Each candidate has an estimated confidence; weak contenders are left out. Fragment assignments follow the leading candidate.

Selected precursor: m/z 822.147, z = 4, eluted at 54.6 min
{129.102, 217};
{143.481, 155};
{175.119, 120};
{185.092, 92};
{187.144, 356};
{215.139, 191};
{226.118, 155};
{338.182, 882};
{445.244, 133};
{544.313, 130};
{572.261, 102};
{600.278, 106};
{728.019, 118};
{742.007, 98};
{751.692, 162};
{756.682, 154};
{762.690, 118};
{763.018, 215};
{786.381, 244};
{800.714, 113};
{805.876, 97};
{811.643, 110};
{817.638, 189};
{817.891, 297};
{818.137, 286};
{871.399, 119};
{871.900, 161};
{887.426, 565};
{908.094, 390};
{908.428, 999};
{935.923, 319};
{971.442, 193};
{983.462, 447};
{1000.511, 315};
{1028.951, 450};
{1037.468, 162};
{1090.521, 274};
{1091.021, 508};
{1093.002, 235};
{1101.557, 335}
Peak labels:
ion	m/z
y1	175.12
y2	338.18
y4	600.28
y6	786.38
y7	887.43
y8	1000.51
y9	1101.56
b10++	572.26
b15++	805.88
b16++	871.40
b17++	935.92
b18++	971.44
b19++	1028.95
b20++	1093.00
b21+++	762.69
b27+++	983.46
prec-H2O++++	817.64
prec-NH3++++	817.89
internal-TL-CO	187.14
internal-TL	215.14
b21+++ isotope	763.02
prec-NH3++++ isotope	818.14
b16++ isotope	871.90
Peptide matches:
- AAD[+57.0215]DRNETGRPATPTMEADKTLTSVFDYR | less likely
- AADD[+57.0215]RNETGRPATPTMEADKTLTSVFDYR | less likely
- AADDRNE[+57.0215]TGRPATPTMEADKTLTSVFDYR | less likely

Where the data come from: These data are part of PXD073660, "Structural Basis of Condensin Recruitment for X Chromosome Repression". Organism: Caenorhabditis elegans. Sample details: treatment: BS3 cross-linking; dose: 0.5 mM BS3; extract: in-gel trypsin digest of cross-linked bands. Digest: trypsin. Measurements were performed with Orbitrap Ascend as the instrument.